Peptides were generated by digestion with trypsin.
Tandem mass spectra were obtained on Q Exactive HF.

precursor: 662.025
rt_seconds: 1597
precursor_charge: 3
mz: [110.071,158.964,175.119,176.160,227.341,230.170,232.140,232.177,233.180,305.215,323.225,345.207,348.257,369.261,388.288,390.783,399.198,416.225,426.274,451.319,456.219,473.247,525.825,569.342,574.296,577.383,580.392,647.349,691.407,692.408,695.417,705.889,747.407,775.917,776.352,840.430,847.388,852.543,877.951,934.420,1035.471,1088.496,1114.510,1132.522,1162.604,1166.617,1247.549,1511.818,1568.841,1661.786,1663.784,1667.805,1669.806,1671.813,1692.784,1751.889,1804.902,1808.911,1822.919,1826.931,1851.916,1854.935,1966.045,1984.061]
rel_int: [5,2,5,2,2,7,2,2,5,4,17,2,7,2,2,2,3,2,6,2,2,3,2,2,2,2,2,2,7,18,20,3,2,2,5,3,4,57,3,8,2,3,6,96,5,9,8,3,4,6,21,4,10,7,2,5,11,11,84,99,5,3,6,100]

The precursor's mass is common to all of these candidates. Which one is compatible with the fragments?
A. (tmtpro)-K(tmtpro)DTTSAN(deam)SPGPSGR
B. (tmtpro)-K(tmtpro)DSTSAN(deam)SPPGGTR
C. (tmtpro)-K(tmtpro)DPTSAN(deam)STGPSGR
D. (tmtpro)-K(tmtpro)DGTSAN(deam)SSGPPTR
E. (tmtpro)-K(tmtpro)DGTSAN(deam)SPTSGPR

The answer is C. b and y ions matched: 10 for A, 5 for B, 18 for C, 5 for D and 7 for E.

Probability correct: 90%
Identified fragments:
175.119 y1
232.140 y2
416.225 y4
473.247 y5
574.296 y6
776.352 y8
847.388 y9
934.420 y10
1035.471 y11
1132.522 y12
1247.549 y13
369.261 b1^2+
852.543 b2
525.825 b4^2+
569.342 b5^2+
705.889 b8^2+
1511.818 b9
1568.841 b10
399.198 y4-17
456.219 y5-17
1114.510 y12-18
747.407 b9-18^2+
775.917 b10-18^2+
1984.061 p
305.215 whole tag